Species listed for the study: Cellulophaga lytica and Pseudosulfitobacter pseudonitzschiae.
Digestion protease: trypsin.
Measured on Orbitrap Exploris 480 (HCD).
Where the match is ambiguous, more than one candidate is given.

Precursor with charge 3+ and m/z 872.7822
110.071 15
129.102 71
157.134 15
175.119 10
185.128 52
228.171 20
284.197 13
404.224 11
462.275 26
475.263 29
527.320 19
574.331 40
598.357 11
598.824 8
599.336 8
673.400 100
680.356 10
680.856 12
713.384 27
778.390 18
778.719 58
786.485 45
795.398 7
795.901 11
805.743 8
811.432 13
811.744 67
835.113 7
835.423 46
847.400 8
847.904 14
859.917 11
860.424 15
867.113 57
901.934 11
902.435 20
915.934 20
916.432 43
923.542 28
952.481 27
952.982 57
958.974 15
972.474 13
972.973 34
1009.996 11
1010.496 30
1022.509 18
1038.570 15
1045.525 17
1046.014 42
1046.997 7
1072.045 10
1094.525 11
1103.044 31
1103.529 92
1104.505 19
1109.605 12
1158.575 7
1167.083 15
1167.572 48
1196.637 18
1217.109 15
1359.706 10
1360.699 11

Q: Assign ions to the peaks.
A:
imm. H 110.071
a2 157.134
y1 175.119
b2 185.128
int VK 228.171
b3 284.197
y4 404.224
y9^2 462.275
y5 475.263
b5 527.320
y6 574.331
b6 598.357
y12^2 598.824
y7 673.400
y13^2 680.356
y13^2 M+1 680.856
b7 713.384
y22^3 778.390
y8 786.485
y15^2 795.398
y15^2 M+1 795.901
b16^2 847.400
b16^2 M+1 847.904
y16^2 859.917
y16^2 M+1 860.424
parent-NH3^3 867.113
b17^2 915.934
b17^2 M+1 916.432
y9 923.542
y18^2 952.481
y18^2 M+1 952.982
b18^2 972.474
y19^2 1009.996
y10 1038.570
y11 1109.605
y22^2 1167.083
y12 1196.637
y13 1359.706
y13 M+1 1360.699

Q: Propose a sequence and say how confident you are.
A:
  IAVKDADGKETEYSADHIVVATGAR (almost certain, 99%)